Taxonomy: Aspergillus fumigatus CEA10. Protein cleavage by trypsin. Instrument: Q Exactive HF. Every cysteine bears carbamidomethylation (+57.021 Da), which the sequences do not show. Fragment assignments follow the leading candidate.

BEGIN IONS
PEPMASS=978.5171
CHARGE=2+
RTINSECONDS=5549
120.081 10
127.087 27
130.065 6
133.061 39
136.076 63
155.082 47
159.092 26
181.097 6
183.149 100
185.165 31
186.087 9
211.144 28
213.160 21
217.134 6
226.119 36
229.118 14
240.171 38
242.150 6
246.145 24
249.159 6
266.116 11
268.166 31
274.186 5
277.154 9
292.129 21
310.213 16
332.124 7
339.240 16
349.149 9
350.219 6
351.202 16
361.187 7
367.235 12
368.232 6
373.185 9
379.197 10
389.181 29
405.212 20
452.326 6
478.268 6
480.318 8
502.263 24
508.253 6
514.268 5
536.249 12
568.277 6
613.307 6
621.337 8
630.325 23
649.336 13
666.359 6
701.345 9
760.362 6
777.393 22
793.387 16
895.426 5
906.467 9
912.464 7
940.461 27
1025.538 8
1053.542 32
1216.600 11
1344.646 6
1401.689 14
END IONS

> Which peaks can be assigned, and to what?
immonium F 120.081, y(1) 133.061, immonium Y 136.076, a(2) 217.134, y(2)-NH3 229.118, y(2) 246.145, internal GPI 268.166, internal PIV 310.213, internal YQG 349.149, internal GPIV 367.235, b(3) 373.185, internal PQY 389.181, internal QYL 405.212, internal PQYL 502.263, a(4) 508.253, b(4) 536.249, internal YLQY 568.277, a(5) 621.337, internal PQYLQ 630.325, b(5) 649.336, b(6)-NH3 760.362, b(6) 777.393, internal PQYLQY 793.387, a(7) 912.464, b(7) 940.461, b(8) 1053.542, b(9) 1216.600, b(10) 1344.646, b(11) 1401.689

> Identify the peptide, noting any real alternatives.
FPQYLQYLYQGPIVLN
Confidence: firm, 99%
Competing matches: -

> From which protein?
Alpha-S2-casein (CSN1S2, P02663, Bos taurus), residues 107 to 122.

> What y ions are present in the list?
y1 and y2.

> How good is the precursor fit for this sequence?
The error is +0.2 ppm, given a calculated m/z of 978.5169.

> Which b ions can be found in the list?
b3, b4, b5, b6, b7, b8, b9, b10 and b11.